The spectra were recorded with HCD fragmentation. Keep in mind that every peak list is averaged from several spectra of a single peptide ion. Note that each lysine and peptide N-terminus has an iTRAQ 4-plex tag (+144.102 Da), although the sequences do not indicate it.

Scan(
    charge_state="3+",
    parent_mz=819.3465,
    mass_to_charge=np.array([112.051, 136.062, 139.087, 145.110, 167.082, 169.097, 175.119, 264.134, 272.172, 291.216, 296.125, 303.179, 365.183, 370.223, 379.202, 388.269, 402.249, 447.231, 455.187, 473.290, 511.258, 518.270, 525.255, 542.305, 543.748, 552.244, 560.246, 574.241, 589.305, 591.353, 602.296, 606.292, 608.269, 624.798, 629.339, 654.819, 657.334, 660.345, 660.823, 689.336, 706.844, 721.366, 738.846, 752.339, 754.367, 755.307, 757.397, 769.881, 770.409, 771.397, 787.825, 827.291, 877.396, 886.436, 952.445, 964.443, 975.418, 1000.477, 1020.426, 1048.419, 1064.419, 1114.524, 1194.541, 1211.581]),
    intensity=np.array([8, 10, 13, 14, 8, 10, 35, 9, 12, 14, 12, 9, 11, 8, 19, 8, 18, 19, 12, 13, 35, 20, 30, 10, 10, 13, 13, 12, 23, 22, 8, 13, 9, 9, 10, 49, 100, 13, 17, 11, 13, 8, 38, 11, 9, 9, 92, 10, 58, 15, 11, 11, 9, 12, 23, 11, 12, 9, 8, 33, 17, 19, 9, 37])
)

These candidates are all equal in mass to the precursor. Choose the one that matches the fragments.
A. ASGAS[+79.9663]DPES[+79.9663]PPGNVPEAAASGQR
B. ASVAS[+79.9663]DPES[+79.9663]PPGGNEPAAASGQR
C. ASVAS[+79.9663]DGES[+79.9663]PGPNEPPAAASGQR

B, peptide ASVAS[+79.9663]DPES[+79.9663]PPGGNEPAAASGQR. Matches (b and y ions) = 7 for A, 17 for B and 12 for C.

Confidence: almost certain
Assigned peaks: 657.334 b6-H3PO4, 757.397 y8, 654.819 y14^2+, 1211.581 y13, 175.119 y1, 589.305 y6, 518.270 y5, 1114.524 y12, 447.231 y4, 379.202 y8^2+, 402.249 b3, 145.110 cleaved tag, 473.290 b4, 552.244 internal-PPGGNE, 606.292 y13^2+, 660.345 y7, 886.436 y9, 455.187 internal-PGGNE, 689.336 y15-H3PO4^2+, 169.097 internal-PA, 542.305 b5-H3PO4, 755.307 b6, 1000.477 y10, 303.179 b2, 1194.541 y13-NH3